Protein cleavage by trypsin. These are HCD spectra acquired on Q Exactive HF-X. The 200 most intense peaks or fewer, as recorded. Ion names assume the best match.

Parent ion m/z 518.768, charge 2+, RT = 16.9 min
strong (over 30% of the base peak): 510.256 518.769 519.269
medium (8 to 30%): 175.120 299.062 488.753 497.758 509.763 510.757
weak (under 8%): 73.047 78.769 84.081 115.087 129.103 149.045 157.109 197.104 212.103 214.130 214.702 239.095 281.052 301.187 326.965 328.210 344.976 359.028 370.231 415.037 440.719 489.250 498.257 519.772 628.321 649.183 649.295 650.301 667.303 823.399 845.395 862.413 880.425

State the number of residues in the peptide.
8 residues in total.

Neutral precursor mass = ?
1035.521 Da, which is the difference m/z − 1.00728 multiplied by 2.

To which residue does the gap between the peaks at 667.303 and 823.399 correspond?
A residue mass of 156.101, that of arginine (R), matches the observed gap of 156.096.

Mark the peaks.
prec(2+) at 518.769, prec(2+) iso1 at 519.269, prec-17(2+) at 510.256, prec-17(2+) iso1 at 510.757, prec-18(2+) at 509.763, y1 at 175.120, prec(2+) iso2 at 519.772, b3 at 370.231, y1-18 at 157.109, y5-18 at 649.295, b2-17 at 197.104, b2 at 214.130, y5 at 667.303, b7 at 862.413, y6 at 823.399, b7-17 at 845.395, b5 at 628.321, y5-18 iso1 at 650.301

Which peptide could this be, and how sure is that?
GRREESFR (confidence 95%)

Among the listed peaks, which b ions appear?
b2, b3, b5 and b7.